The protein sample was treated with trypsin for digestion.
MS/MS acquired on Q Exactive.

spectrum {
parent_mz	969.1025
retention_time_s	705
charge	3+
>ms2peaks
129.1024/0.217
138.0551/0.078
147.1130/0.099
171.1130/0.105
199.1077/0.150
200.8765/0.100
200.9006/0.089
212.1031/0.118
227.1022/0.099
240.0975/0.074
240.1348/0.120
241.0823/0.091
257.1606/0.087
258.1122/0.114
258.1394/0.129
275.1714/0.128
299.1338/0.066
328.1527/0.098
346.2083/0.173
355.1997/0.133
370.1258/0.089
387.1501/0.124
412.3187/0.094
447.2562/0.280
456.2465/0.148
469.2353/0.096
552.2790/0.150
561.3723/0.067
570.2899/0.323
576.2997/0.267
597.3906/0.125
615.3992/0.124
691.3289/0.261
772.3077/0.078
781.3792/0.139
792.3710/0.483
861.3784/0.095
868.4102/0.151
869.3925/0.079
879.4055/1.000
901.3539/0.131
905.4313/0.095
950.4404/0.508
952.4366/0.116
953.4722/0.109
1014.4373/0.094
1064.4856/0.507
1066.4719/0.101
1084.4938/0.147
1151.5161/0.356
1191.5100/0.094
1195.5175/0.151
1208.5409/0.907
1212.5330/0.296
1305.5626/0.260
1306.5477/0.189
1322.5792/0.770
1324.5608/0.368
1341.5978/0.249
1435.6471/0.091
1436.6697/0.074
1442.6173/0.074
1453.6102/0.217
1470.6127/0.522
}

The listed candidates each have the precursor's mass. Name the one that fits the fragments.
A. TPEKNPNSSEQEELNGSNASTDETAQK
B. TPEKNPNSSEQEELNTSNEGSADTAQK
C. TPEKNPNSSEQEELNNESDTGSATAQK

A
Tally of matched b and y ions: 24 for A, 18 for B and 19 for C.

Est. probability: 99%
Labelled peaks: y(1)-H2O 129.1024, y(1) 147.1130, a(2) 171.1130, b(2) 199.1077, int(NP) 212.1031, int(PE) 227.1022, y(2)-H2O 257.1606, y(2) 275.1714, int(PNS) 299.1338, b(3) 328.1527, y(3) 346.2083, int(PEK) 355.1997, int(EQE) 387.1501, y(4) 447.2562, b(4) 456.2465, b(5)-H2O 552.2790, b(5) 570.2899, y(5) 576.2997, y(6) 691.3289, b(7) 781.3792, y(7) 792.3710, b(8) 868.4102, b(16)-NH3²⁺ 869.3925, y(8) 879.4055, y(9) 950.4404, y(10) 1064.4856, b(10)-H2O 1066.4719, b(10) 1084.4938, y(11) 1151.5161, y(12)-NH3 1191.5100, b(11)-NH3 1195.5175, y(12) 1208.5409, b(11) 1212.5330, y(13)-NH3 1305.5626, y(13) 1322.5792, b(12)-NH3 1324.5608, b(12) 1341.5978, y(14) 1435.6471, b(13)-NH3 1453.6102, b(13) 1470.6127